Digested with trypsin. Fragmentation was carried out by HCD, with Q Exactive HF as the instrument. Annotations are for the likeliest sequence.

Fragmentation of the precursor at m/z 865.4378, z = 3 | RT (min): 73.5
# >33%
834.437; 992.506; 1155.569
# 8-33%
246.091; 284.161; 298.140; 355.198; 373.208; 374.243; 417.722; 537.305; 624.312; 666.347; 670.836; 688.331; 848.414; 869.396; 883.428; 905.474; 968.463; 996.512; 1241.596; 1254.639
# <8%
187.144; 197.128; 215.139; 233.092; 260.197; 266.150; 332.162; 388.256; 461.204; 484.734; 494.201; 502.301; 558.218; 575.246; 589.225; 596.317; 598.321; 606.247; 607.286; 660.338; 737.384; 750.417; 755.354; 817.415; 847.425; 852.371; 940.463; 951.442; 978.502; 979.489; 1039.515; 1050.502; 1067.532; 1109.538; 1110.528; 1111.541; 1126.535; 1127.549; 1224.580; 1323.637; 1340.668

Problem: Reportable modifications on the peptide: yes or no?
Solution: No.

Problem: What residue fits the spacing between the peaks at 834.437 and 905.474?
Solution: The spacing comes out at 71.037. That corresponds to alanine (A), residue mass 71.037.

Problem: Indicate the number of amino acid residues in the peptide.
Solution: The peptide is 25 residues long.

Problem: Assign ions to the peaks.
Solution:
y2: 260.197
y3: 374.243
y4: 537.305
y5: 666.347
y6: 737.384
y7: 834.437
y7 2+: 417.722
y8: 905.474
y9: 992.506
y10: 1155.569
y11: 1254.639
y21 2+: 1111.541
b2: 215.139
b4: 373.208
b7: 598.321
b10: 883.428
b11: 996.512
b12: 1127.549
b13: 1241.596
b14: 1340.668
y7-NH3: 817.415
b2-H2O: 197.128
b3-H2O: 284.161
b4-H2O: 355.198
b11-H2O: 978.502
b11-NH3: 979.489
b12-H2O: 1109.538
b12-NH3: 1110.528
b13-NH3: 1224.580
b14-NH3: 1323.637
a2: 187.144
int(MN): 246.091
int(PAE): 298.140
int(PAEY): 461.204
int(PAEYN): 575.246
int(PAEYNL): 688.331

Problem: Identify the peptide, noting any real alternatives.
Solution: ITSAPGANNGIMNVVYSAPAEYNLK [near certain, 99%]

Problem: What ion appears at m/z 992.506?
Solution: Ion: y9. m/z: 992.506. Corresponds to the last 9 residues (SAPAEYNLK), charge 1+.

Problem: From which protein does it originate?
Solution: Putative membrane protein (PBR_2390, D8DUB4), residues 420 to 444.

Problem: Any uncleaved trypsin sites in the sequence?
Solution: No missed cleavages.